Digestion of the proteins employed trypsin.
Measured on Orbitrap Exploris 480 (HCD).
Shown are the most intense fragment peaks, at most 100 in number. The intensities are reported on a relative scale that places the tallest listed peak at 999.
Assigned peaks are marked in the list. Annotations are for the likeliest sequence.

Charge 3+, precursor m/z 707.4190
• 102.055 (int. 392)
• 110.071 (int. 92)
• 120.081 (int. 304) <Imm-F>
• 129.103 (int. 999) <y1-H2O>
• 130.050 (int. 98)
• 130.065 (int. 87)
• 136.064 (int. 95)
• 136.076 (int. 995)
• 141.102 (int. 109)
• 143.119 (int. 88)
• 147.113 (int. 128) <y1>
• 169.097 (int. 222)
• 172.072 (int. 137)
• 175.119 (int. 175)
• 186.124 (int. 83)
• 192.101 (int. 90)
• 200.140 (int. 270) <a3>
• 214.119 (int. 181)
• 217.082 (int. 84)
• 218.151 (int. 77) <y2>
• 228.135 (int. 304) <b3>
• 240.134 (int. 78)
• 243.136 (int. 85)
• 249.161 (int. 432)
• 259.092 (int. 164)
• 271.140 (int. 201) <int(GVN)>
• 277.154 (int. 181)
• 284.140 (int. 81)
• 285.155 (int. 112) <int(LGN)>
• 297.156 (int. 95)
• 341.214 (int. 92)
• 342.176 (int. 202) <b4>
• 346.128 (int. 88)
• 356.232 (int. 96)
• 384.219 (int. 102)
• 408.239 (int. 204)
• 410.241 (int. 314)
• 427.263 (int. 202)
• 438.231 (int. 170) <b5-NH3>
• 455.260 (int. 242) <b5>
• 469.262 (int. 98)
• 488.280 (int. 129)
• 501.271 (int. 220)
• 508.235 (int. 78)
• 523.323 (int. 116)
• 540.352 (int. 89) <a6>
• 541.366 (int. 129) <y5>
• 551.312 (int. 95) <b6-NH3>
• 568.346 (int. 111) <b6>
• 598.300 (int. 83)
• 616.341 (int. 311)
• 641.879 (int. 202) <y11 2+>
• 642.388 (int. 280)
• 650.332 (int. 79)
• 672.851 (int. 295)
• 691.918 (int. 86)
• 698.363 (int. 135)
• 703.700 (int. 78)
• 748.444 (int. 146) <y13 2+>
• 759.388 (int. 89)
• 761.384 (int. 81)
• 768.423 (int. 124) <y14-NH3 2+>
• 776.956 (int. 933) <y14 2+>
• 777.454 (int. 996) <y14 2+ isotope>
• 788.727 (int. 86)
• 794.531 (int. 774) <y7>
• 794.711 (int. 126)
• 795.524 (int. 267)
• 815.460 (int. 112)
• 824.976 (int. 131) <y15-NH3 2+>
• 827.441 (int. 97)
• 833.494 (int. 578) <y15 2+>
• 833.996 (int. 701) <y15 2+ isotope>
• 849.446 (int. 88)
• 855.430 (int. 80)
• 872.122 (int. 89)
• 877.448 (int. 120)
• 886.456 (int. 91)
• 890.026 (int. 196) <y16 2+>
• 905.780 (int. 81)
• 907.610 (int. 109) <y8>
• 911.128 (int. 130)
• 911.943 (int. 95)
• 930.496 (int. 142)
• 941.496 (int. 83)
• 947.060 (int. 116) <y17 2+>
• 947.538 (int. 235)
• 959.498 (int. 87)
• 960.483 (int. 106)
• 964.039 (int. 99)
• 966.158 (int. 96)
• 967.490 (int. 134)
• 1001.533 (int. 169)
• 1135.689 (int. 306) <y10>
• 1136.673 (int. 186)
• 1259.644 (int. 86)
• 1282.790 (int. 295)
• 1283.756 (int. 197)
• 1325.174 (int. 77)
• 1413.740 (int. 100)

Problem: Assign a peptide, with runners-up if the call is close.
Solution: AGVNLLGNVFNNIPRPLLAK, probability 0.99

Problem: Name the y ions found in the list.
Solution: y1, y2, y5, y7, y8, y10, y11, y13, y14, y15, y16 and y17.

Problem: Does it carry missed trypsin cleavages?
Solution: None were missed.